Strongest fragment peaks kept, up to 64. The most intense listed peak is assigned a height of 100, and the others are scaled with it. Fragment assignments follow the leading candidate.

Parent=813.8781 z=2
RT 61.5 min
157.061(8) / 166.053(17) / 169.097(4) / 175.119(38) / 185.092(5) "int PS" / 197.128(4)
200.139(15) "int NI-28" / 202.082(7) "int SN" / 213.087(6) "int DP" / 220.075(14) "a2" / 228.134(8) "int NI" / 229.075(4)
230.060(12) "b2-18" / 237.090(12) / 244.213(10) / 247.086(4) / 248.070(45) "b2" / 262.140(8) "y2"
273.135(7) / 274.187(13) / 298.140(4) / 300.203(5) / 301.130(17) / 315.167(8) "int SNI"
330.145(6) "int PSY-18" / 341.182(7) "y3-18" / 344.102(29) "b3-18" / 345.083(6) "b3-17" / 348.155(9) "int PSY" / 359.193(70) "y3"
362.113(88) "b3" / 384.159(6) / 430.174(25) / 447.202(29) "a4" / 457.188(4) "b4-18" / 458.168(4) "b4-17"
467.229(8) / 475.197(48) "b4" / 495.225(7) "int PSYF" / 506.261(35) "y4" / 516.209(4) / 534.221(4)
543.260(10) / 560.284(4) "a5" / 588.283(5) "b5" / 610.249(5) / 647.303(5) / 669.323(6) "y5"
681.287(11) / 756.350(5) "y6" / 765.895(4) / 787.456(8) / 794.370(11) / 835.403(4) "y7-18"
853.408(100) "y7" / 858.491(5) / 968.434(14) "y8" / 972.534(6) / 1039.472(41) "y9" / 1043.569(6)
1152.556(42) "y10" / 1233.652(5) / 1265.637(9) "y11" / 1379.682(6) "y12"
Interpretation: C(cam)SNIIADPSYFPDK
Confidence in the match: secure, 99%
Not ruled out: -
Formula: C72H107N17O24S
Precursor error: +1.3 ppm
Neutral mass: 1625.742 Da

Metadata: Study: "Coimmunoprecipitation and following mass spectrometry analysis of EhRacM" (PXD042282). The sample under study is from Entamoeba histolytica HM-1:IMSS. Sample conditions: strain: HM-1:IMSS; material: trophozoites; genotype: HA-EhRacM overexpression; treatment: DSP crosslinking; medium: BIS medium; extract: anti-HA co-immunoprecipitation eluate. Digestion enzyme: trypsin. Instrument of acquisition: Orbitrap Fusion Lumos.